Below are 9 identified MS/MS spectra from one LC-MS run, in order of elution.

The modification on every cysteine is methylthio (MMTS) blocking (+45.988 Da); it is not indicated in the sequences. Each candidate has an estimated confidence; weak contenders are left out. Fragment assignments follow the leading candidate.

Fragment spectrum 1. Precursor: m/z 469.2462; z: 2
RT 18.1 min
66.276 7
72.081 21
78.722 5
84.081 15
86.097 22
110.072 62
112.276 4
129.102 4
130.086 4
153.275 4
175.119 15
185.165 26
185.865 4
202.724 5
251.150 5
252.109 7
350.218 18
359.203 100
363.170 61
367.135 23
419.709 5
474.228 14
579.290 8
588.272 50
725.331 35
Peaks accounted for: 175.119 y1 +R | 359.203 y3 +PS | 474.228 y4 +D | 588.272 y5 +N | 725.331 y6 +H | 363.170 y6 2+ | 419.709 y7 2+ +L | 350.218 b3 +VLH | 579.290 b5 +ND | 185.165 a2 | 251.150 int. LH | 252.109 int. HN | 367.135 int. HND | 72.081 Imm-V | 86.097 Imm-L/I | 110.072 Imm-H
Matches:
- VLHNDPSR (0.99)
Precursor mass error: +0.1 ppm
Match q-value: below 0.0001
Measured neutral mass: 936.478 Da

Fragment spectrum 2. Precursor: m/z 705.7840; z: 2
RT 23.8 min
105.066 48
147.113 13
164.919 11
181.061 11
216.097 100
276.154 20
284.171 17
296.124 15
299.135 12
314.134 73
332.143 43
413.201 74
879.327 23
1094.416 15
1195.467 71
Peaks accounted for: 147.113 y1 +K | 284.171 y2 +H | 879.327 y7 | 1094.416 y9 +SQ | 1195.467 y10 +T | 216.097 b2 +SQ | 299.135 b3-H2O
Matches:
- SQTSQTCSEEHK (0.90)
Precursor mass error: -1.2 ppm
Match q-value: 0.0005
Measured neutral mass: 1409.553 Da

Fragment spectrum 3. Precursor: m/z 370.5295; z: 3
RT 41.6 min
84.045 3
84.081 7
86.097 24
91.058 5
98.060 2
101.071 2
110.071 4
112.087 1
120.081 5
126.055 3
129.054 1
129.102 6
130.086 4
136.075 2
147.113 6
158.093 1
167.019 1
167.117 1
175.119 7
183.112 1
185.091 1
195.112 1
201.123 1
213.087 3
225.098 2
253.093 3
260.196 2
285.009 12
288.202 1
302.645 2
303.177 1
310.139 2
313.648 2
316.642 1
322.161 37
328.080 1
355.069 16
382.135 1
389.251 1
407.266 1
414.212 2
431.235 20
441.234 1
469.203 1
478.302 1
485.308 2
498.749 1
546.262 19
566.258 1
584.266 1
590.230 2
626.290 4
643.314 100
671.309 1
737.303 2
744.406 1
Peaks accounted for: 147.113 y1 +K | 260.196 y2 +I | 407.266 y3 +F | 478.302 y4 +A | 744.406 y6 +EH | 441.234 y7 2+ +H | 498.749 y8 2+ +D | 316.642 b5 2+ | 129.102 y1-H2O | 130.086 y1-NH3 | 389.251 y3-H2O | 201.123 a2 | 84.045 Imm-E-H2O | 84.081 Imm-K-NH3 | 86.097 Imm-L/I | 110.071 Imm-H | 120.081 Imm-F
Matches:
- LDHEHAFIK (0.99)
Precursor mass error: +0.1 ppm
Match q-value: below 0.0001
Measured neutral mass: 1108.567 Da

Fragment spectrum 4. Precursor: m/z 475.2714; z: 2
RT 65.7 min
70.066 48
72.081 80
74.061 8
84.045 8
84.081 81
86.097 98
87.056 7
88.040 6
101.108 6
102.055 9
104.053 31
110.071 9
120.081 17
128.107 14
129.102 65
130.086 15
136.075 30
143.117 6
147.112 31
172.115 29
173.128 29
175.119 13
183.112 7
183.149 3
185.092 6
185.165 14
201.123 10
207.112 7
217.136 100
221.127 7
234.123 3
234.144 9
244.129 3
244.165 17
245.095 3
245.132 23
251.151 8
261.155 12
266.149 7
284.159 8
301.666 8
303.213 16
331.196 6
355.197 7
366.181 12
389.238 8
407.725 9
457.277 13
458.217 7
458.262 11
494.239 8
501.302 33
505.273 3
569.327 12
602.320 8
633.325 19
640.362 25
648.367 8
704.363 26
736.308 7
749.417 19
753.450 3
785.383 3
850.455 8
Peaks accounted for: 147.112 y1 +K | 501.302 y5 | 251.151 y5 2+ | 648.367 y6 +F | 749.417 y7 +T | 850.455 y8 +T | 201.123 b2 +VT | 633.325 b6 | 129.102 y1-H2O | 130.086 y1-NH3 | 183.112 b2-H2O | 284.159 b3-H2O | 173.128 a2 | 355.197 int. PSVA | 70.066 Imm-P | 72.081 Imm-V | 74.061 Imm-T | 84.081 Imm-K-NH3 | 101.108 Imm-K | 120.081 Imm-F
Matches:
- VTTFPSVAK (0.99)
Precursor mass error: +0.2 ppm
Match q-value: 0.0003
Measured neutral mass: 948.528 Da

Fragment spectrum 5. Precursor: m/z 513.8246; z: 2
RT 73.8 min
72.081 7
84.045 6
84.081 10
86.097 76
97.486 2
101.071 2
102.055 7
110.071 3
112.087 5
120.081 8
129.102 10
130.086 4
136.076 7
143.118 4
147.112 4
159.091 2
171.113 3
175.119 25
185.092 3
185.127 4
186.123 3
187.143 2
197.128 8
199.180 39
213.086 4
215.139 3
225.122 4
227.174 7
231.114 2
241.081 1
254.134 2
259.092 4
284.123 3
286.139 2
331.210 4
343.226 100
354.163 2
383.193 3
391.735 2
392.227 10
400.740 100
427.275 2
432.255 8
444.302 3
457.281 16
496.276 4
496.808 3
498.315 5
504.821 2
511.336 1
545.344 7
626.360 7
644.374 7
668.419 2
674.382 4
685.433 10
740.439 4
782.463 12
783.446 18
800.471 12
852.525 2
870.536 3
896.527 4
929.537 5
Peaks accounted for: 175.119 y1 +R | 444.302 y3 +LR | 457.281 y8 2+ | 171.113 b2 +LG | 286.139 b3 +D | 852.525 b8 | 427.275 y3-NH3 | 896.527 y8-NH3 | 143.118 a2 | 504.821 p-H2O 2+ | 86.097 Imm-L/I | 112.087 Imm-R-NH3
Matches:
- LGDLALLRR (0.90)
Precursor mass error: +0.1 ppm
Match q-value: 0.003
Measured neutral mass: 1025.635 Da

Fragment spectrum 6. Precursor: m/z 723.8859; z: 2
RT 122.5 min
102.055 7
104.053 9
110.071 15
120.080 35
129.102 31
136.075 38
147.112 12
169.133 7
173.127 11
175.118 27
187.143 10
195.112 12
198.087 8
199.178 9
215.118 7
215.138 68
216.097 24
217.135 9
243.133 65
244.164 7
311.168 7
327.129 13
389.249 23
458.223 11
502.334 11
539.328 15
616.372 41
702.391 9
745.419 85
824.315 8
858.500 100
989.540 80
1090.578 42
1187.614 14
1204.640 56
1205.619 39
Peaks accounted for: 175.118 y1 +R | 389.249 y3 +TL | 502.334 y4 +I | 616.372 y5 +N | 745.419 y6 +E | 858.500 y7 +L | 989.540 y8 +M | 1090.578 y9 +T | 1204.640 y10 +N | 243.133 b2 +IE | 458.223 b4 +NT | 1187.614 y10-NH3 | 215.138 a2 | 198.087 int. NT-H2O | 216.097 int. NT | 102.055 Imm-E | 104.053 Imm-M
Matches:
- IENTMLENITLR (0.99)
Precursor mass error: +1.7 ppm
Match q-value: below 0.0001
Measured neutral mass: 1445.757 Da

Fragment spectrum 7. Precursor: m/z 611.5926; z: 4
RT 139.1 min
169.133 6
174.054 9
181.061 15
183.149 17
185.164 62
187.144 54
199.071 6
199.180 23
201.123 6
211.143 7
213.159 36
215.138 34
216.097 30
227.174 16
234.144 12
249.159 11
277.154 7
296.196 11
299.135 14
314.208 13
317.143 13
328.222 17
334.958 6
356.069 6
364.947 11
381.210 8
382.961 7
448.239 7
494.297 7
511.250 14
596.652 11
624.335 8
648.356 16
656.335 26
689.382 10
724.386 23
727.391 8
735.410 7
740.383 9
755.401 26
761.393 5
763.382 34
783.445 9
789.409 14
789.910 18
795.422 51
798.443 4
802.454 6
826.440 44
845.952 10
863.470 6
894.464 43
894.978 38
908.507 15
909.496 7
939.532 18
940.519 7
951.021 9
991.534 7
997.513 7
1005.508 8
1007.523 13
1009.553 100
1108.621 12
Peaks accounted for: 511.250 y4 | 624.335 y5 +I | 761.393 y6 +H | 1005.508 y8 +PF | 789.409 y13 2+ | 845.952 y14 2+ +I | 596.652 y15 3+ +P | 951.021 y16 2+ +L | 216.097 b2 +SQ | 317.143 b3 +T | 199.071 b2-NH3 | 299.135 b3-H2O | 789.910 y13 2+ 13C
Matches:
- SQTIILPIYGRPVPFHINSYK (0.90)
Precursor mass error: -0.4 ppm
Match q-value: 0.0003
Measured neutral mass: 2442.341 Da
Likely also present: GRLEEAVALMDSIDVSK (3+), giving 234.144 y2 | 448.239 y4 | 648.356 y6 | 656.335 b6 | 755.401 b7 | 763.382 y7 | 826.440 b8

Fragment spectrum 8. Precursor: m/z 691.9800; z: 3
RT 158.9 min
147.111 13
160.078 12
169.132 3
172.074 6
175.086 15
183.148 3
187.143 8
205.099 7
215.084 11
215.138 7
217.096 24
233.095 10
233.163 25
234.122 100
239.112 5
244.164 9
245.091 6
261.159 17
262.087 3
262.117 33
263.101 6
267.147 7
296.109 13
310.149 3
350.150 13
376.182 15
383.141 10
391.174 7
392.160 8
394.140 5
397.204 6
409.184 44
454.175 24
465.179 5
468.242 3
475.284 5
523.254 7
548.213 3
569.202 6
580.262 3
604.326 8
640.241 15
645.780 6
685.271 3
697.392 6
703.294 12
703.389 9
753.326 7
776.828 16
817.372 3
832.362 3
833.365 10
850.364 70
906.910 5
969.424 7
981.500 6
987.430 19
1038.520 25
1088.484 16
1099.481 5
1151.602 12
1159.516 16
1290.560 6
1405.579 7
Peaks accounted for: 147.111 y1 +K | 296.109 y2 +C | 383.141 y3 +S | 454.175 y4 +A | 569.202 y5 +D | 640.241 y6 +A | 753.326 y7 +I | 850.364 y8 +P | 987.430 y9 +H | 1088.484 y10 +T | 1159.516 y11 +A | 580.262 y11 2+ | 1290.560 y12 +M | 645.780 y12 2+ | 1405.579 y13 +D | 703.294 y13 2+ | 776.828 y14 2+ +F | 833.365 y15 2+ +L | 906.910 y16 2+ +F | 262.117 b2 +NF | 409.184 b3 +F | 832.362 y8-H2O | 245.091 b2-NH3 | 391.174 b3-H2O | 392.160 b3-NH3 | 969.424 b8-NH3 | 234.122 a2 | 233.163 int. FL-CO | 239.112 int. TH | 261.159 int. FL | 263.101 int. FD | 310.149 int. ATH | 376.182 int. LFD | 394.140 int. FDM | 397.204 int. PIAD | 465.179 int. FDMA | 468.242 int. PIADA | 523.254 int. FLFD
Matches:
- NFFLFDMATHPIADASCK (0.99)
Precursor mass error: +1.1 ppm
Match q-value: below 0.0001
Measured neutral mass: 2072.918 Da

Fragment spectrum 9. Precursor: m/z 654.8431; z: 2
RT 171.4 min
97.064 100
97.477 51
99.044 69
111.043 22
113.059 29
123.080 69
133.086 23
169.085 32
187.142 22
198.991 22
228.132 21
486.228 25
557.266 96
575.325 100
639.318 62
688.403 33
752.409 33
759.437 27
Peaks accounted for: 639.318 y5 | 752.409 y6 +L | 486.228 b4 | 557.266 b5 +A
Matches:
- [Gln->pyro-Glu]-QFLNALVM[Oxidation]AFR (0.90)
Precursor mass error: +1.5 ppm
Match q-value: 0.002
Measured neutral mass: 1307.672 Da

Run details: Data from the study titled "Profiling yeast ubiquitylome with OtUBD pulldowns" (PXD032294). The biological source of the sample is Saccharomyces cerevisiae. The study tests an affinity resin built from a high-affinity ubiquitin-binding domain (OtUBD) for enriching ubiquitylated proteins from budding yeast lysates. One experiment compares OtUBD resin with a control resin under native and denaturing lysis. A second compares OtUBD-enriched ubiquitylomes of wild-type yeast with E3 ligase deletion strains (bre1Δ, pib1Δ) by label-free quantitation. Sample details: material: whole cell lysate, affinity pulldown eluate; medium: YPD; time: mid-exponential phase. Enzyme: trypsin. For these measurements the instrument was Q Exactive.